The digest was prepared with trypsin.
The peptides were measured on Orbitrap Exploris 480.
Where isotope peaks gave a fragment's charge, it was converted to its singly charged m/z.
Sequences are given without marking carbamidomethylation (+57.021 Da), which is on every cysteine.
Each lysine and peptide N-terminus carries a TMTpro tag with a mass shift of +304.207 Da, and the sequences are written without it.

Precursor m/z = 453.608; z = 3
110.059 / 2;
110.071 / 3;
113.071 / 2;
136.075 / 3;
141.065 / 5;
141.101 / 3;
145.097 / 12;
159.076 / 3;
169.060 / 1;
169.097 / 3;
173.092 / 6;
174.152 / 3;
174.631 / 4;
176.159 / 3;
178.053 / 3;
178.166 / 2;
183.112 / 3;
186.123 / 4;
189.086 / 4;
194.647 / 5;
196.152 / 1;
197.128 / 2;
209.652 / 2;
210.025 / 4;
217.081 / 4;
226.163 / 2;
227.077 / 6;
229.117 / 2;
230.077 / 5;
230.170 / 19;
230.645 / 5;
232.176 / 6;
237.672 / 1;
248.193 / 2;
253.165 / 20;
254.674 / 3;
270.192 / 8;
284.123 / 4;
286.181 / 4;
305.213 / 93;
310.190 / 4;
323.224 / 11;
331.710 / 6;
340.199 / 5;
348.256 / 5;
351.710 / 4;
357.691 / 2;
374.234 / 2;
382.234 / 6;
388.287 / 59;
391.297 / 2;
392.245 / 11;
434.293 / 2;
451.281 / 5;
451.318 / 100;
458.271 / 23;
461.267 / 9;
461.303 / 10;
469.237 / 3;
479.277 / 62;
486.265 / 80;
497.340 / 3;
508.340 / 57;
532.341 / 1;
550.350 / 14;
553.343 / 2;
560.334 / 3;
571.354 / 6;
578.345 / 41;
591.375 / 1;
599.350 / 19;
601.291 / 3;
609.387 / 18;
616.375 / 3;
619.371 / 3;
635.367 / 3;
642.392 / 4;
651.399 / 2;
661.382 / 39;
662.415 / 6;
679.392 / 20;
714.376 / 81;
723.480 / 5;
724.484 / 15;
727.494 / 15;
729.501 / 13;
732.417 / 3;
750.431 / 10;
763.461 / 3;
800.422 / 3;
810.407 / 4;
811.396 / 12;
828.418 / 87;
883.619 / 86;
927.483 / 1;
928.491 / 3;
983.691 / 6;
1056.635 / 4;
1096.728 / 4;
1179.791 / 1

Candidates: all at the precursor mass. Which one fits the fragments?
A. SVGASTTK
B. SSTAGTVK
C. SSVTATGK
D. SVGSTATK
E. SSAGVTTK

(C)
A count of matched b and y ions gives 4 for A, 4 for B, 10 for C, 4 for D and 4 for E.

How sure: 99%
Peak labels:
451.318,y1
226.163,y1++
508.340,y2
254.674,y2++
609.387,y3
392.245,b1
479.277,b2
578.345,b3
679.392,b4
750.431,b5
434.293,y1-NH3
591.375,y3-H2O
662.415,y4-H2O
331.710,y4-H2O++
763.461,y5-H2O
382.234,y5-H2O++
461.267,b2-H2O
560.334,b3-H2O
661.382,b4-H2O
732.417,b5-H2O
451.281,a2
550.350,a3
651.399,a4
305.213,whole tag